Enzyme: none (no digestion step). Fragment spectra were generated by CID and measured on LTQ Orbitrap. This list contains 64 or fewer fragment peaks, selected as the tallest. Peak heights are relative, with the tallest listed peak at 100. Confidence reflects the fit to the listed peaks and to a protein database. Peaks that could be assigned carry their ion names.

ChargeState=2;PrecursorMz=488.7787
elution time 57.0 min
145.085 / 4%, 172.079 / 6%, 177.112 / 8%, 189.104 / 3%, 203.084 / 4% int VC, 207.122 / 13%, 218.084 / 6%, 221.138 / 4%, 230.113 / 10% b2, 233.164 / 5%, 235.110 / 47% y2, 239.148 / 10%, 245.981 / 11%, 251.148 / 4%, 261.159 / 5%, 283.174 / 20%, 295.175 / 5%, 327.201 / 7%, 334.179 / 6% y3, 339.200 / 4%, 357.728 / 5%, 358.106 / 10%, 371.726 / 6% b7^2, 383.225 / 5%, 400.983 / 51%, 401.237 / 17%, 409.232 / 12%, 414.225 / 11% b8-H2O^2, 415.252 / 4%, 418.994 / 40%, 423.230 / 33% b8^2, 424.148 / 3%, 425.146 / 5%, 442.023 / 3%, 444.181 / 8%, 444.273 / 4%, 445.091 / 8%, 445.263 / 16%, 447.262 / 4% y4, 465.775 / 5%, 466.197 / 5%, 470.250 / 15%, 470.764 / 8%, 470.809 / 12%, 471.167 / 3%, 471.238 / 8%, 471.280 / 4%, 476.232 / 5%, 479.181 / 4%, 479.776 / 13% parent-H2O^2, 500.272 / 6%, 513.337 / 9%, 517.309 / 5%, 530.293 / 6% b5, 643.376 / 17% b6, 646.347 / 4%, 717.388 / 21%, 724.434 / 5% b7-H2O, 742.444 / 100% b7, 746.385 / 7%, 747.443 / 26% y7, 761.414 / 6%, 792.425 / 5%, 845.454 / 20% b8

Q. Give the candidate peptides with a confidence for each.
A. TQKATLVCL, probability 0.99

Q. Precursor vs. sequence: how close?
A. The theoretical m/z is 488.7784, which gives an error of +0.6 ppm.

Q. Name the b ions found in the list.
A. b2, b5, b6, b7 and b8.